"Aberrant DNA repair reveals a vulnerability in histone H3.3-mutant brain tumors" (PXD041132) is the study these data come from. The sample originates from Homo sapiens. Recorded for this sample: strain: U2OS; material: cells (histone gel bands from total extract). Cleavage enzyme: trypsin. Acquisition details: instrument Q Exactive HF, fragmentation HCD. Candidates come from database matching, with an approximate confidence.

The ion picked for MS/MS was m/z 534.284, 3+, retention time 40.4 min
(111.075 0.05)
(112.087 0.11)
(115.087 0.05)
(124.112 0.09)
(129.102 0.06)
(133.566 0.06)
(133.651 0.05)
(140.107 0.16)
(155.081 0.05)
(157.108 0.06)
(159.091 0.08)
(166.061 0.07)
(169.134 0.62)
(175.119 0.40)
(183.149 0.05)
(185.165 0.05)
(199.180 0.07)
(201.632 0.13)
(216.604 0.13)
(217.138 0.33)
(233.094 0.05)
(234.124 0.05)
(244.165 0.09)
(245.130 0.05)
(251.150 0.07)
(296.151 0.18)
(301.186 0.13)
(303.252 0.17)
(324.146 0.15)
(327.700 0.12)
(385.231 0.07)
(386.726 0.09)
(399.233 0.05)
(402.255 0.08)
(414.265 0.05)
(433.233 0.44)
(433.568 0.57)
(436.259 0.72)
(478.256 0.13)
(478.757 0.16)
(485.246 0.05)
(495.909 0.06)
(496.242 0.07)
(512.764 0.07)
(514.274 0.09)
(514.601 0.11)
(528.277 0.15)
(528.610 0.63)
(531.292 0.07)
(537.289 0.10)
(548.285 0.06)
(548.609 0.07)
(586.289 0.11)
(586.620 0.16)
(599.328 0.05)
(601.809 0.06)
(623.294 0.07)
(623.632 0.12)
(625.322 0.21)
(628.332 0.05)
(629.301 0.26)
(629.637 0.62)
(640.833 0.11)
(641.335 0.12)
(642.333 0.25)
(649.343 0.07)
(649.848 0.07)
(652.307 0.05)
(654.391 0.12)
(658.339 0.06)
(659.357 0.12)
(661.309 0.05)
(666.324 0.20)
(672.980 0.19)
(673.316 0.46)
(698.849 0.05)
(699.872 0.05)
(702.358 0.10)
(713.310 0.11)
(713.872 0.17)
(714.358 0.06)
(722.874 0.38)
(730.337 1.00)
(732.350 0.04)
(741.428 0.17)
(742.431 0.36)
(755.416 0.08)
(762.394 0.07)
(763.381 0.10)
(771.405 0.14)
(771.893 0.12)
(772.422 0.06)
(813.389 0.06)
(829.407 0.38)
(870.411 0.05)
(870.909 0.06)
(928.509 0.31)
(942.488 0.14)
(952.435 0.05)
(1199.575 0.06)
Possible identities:
#1 RLEESDVLQEARR | almost certain, 99%
PTMs: none
Chemical formula: C65H113N23O24
Calculated monoisotopic mass: 1599.8329 Da
Share of listed intensity explained: 38%
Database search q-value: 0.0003
Source protein: Mitochondrial import inner membrane translocase subunit TIM44 (TIMM44, O43615)
Residues: 90-102
Precursor neutral mass: 1599.830 Da
Peak annotations:
y1: 175.119
y3: 402.255
y3^2: 201.632
y4: 531.292
y5: 659.357
y6^2: 386.726
y7^2: 436.259
y9^2: 537.289
y10^2: 601.809
y11^2: 666.324
y12^2: 722.874
b3: 399.233
b4: 528.277
b6: 730.337
b7: 829.407
b8: 942.488
b10: 1199.575
b12^2: 713.872
y1-H2O: 157.108
y3-NH3: 385.231
y4-NH3: 514.274
y5-NH3: 642.333
y6-NH3: 755.416
y12-NH3^2: 714.358
b6-NH3: 713.310
precursor-NH3^3: 528.610
int QEAR: 485.246
imm. R-NH3: 112.087